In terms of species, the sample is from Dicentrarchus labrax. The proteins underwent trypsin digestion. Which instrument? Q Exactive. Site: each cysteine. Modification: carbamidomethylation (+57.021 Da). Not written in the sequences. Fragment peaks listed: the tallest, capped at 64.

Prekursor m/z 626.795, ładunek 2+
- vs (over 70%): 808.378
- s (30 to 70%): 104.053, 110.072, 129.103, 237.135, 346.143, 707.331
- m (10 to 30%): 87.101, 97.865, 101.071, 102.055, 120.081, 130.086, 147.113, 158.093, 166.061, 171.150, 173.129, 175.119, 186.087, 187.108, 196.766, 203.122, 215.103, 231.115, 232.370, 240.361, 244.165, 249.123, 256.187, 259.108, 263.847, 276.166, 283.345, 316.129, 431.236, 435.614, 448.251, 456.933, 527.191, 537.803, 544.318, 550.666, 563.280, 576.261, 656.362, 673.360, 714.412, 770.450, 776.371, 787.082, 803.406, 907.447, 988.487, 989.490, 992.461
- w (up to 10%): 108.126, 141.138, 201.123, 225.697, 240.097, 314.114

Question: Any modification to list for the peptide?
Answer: None.

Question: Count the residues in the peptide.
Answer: The peptide has 12 residues.

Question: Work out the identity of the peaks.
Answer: y8 = 808.378, M immonium = 104.053, y7 = 707.331, b3 = 346.143, b2 = 215.103, y9 = 907.447, y1 = 175.119, y4 = 448.251, y5 = 563.280, y1-17 = 158.093, a2 = 187.108

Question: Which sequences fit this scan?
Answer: VDMVTGSDSVSR
Probability: 0.99

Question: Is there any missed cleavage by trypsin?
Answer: Missed sites: 0.

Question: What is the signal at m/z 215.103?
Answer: Ion b2 is the peak at m/z 215.103: the first 2 residues (VD), charge 1+.

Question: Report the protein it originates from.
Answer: COMM domain-containing protein (commd9, A0A8P4K4G7), residues 128 to 139.